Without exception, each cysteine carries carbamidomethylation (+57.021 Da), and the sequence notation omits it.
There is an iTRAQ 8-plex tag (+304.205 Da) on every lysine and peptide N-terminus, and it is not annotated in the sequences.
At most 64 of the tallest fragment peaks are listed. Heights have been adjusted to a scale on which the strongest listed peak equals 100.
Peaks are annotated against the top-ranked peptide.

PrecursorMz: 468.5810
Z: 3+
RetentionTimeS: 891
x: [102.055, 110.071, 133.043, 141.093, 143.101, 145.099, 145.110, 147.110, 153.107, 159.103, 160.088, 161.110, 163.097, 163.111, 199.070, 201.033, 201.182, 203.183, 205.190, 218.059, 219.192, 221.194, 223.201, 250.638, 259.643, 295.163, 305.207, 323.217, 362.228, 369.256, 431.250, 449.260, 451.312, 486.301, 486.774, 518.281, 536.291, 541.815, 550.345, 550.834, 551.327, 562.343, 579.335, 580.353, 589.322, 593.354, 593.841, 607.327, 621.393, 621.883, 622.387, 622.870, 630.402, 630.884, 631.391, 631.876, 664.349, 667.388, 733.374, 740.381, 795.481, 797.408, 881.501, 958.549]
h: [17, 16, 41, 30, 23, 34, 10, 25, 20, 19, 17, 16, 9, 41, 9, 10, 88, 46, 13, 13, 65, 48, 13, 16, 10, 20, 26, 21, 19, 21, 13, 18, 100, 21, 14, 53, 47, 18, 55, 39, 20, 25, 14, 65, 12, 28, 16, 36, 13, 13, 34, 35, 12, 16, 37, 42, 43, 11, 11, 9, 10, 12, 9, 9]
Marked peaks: {"y1+ +K": 451.312, "y2+ +E": 580.353, "y3+ +C": 740.381, "y4+ +G": 797.408, "b1+ +G": 362.228, "b2+ +S": 449.260, "b3+ +S": 536.291, "b4+ +A": 607.327, "b5+ +G": 664.349, "y2-H2O+": 562.343, "b2-H2O+": 431.250, "b3-H2O+": 518.281, "b4-H2O+": 589.322, "a4+": 579.335, "immonium C(cam)": 133.043, "intact tag": 305.207}
Proposed sequence: GSSAGCEK
Assignment confidence: 99%
Explained intensity: 32%
Neutral mass: 1402.721 Da
Order taken from the database: none

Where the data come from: Biological source: Penaeus vannamei. Recorded for this sample: material: hepatopancreas; treatment: white spot syndrome virus infection; time: 12 h post infection. The protease here was trypsin. Source instrument: Q Exactive HF.